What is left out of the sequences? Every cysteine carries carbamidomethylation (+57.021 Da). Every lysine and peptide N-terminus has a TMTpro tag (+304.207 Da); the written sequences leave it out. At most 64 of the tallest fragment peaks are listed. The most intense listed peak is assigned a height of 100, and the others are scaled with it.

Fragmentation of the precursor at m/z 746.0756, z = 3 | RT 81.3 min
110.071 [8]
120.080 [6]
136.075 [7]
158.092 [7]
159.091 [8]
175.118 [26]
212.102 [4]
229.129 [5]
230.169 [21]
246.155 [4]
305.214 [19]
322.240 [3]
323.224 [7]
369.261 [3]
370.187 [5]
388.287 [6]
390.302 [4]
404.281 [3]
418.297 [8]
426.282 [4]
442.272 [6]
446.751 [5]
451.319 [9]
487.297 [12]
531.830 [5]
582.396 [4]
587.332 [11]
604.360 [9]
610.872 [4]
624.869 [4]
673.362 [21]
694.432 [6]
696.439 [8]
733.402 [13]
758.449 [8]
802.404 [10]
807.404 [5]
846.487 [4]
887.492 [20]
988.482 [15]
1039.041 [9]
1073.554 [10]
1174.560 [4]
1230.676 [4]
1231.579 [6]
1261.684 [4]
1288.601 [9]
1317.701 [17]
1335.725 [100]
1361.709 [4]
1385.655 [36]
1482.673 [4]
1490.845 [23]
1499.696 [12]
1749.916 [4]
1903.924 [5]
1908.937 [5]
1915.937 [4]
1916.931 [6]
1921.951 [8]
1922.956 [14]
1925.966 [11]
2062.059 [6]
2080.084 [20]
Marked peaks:
- y1-NH3, 158.092
- immonium W, 159.091
- y1, 175.118
- PGG internal, 212.102
- y2-NH3, 229.129
- y2, 246.155
- tag ion, 305.214
- b1++, 369.261
- b2++, 426.282
- y4, 487.297
- b5++, 531.830
- b6++, 624.869
- y6, 673.362
- y7, 802.404
- y8, 988.482
- y9, 1174.560
- y10, 1231.579
- y11, 1288.601
- y12, 1385.655
- y13-NH3, 1482.673
- y13, 1499.696
- b10, 1749.916
Interpretation: KNPGGWWEGELQAR
ID confidence: 99%
Not ruled out: -
Modified residues: only the fixed ones; Molecular formula: C89[13C]14H156N24[15N]4O27; Share of listed intensity explained: 33%; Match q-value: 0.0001; Observed mass: 2235.205 Da; Residues the ladder does not order: G9-E10, L11-Q12

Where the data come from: Sample from Mus musculus. Sample details: material: chondrocytes; extract: total protein (unenriched); fraction: 11. Proteolysis: trypsin. Source instrument: Orbitrap Fusion Lumos.